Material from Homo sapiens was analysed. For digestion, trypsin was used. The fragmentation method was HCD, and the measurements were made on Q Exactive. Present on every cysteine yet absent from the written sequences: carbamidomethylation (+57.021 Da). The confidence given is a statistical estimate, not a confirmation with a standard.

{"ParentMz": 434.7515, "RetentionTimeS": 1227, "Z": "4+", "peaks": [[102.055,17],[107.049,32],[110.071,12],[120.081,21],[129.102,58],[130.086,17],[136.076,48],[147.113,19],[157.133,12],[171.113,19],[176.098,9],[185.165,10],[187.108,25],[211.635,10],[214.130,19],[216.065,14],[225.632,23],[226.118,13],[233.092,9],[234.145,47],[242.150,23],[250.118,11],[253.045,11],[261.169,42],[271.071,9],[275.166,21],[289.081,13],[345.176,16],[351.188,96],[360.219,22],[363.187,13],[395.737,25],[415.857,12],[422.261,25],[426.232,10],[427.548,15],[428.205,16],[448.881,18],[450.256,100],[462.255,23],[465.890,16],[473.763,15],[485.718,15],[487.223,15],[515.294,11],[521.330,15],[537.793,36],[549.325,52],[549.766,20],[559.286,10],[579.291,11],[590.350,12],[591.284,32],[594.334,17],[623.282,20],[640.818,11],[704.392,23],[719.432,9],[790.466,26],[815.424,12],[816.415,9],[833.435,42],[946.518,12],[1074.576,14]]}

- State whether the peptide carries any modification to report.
  No modification to report.

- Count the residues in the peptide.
  It contains 16 residues.

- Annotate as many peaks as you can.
    147.113 y1
  234.145 y2
  363.187 y3
  462.255 y4
  590.350 y5
  704.392 y6
  833.435 y7
  946.518 y8
  473.763 y8(2+)
  1074.576 y10
  537.793 y10(2+)
  594.334 y11(2+)
  214.130 b2
  351.188 b3
  176.098 b3(2+)
  450.256 b4
  225.632 b4(2+)
  549.325 b5
  275.166 b5(2+)
  719.432 b7
  360.219 b7(2+)
  790.466 b8
  395.737 b8(2+)
  129.102 y1-H2O
  130.086 y1-NH3
  345.176 y3-H2O
  815.424 y7-H2O
  816.415 y7-NH3
  422.261 a4
  521.330 a5
  171.113 int LG
  242.150 int LGA
  102.055 E immonium
  110.071 H immonium

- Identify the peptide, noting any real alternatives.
  1) GRHVVLGAIENKVESK 99%

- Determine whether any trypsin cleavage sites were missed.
  2 missed, following R2 and K12.

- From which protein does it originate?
  N-alpha-acetyltransferase 10 (NAA10, P41227), residues 168 to 183.

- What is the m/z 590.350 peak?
  The signal at m/z 590.350 corresponds to y5, namely the last 5 residues (KVESK), charge 1+.